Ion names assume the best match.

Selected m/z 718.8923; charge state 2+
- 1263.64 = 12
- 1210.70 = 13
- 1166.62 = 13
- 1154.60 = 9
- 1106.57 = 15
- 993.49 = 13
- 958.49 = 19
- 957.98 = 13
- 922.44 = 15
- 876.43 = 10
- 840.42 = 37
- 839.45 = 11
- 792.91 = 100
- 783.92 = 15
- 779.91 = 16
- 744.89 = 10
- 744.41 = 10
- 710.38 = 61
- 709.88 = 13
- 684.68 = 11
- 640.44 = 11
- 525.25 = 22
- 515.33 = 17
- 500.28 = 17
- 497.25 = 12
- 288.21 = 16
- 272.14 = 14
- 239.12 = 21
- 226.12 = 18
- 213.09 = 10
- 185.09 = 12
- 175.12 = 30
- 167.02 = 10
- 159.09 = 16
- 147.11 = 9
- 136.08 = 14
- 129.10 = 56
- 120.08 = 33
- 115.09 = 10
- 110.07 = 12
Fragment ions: 120.08 -> imm(F), 175.12 -> y1, 272.14 -> b2, 497.25 -> b9²⁺, 515.33 -> y5, 709.88 -> prec-H2O²⁺, 710.38 -> prec-NH3²⁺, 922.44 -> b8, 993.49 -> b9, 1106.57 -> b10, 1263.64 -> y12-NH3
Candidate: RDFGAFVEALVGR
Posterior probability: 0.90
PTMs: none | Theoretical neutral mass: 1435.7572 Da | Bond coverage: 5 of 12 | Source protein: Glycoside hydrolase family 42 N-terminal domain-containing protein (C3Y92_16805, A0A4P6HQ27) | Location: 194-206 | Precursor neutral mass: 1435.770 Da

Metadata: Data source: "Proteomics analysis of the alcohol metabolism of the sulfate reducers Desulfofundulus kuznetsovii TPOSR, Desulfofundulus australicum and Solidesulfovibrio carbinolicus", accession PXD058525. Sample conditions: material: cells; genotype: wild type; treatment: electron donor: methanol; dose: 20 mM; medium: sulfate basal medium with cobalt and vitamin B12; time: mid-exponential phase. The proteins were cleaved with trypsin. Fragmentation by HCD; spectra measured on Orbitrap Exploris 480.